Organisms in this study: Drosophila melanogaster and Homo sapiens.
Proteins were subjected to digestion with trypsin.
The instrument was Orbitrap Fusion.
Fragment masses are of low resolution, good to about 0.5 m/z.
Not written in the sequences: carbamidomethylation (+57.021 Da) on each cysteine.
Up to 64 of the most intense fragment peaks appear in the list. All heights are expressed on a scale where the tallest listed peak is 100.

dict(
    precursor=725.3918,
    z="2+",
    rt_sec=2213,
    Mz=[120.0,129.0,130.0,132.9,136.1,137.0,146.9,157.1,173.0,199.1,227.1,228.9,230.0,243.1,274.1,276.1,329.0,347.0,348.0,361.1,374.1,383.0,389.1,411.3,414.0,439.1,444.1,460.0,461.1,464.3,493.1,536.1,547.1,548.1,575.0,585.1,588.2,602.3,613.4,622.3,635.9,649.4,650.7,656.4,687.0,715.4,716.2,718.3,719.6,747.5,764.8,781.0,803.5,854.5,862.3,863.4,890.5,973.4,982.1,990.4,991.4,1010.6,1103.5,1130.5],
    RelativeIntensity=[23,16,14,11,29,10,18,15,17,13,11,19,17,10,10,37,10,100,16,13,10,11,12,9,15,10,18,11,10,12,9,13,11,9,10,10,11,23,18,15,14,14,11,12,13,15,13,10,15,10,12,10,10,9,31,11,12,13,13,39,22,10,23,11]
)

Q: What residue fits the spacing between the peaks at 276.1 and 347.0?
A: Subtraction gives 70.9, which matches the residue mass of alanine (A) (71.0).

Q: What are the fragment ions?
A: 146.9 (y1) | 361.1 (y3) | 602.3 (y5) | 715.4 (y6) | 862.3 (y7) | 990.4 (y8) | 1103.5 (y9) | 276.1 (b2) | 347.0 (b3) | 460.0 (b4) | 588.2 (b5) | 129.0 (y1-H2O) | 973.4 (y8-NH3) | 329.0 (b3-H2O) | 718.3 (b6-NH3) | 132.9 (a1) | 120.0 (imm F) | 863.4 (y7 M+1) | 991.4 (y8 M+1)

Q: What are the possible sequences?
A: CDAIQFLLQTLK
Certainty: very high
Competing matches: none close

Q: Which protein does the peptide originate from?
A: Uncharacterized protein, isoform G (Dmel\CG10543, A0A6M3Q7L9, Drosophila melanogaster), residues 30 to 41; it is shared, with other genes numbering 1.

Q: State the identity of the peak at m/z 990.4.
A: The ion y8 accounts for m/z 990.4: the last 8 residues (QFLLQTLK), charge 1+.

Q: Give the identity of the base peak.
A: m/z 347.0 = b3; the first 3 residues (CDA), charge 1+.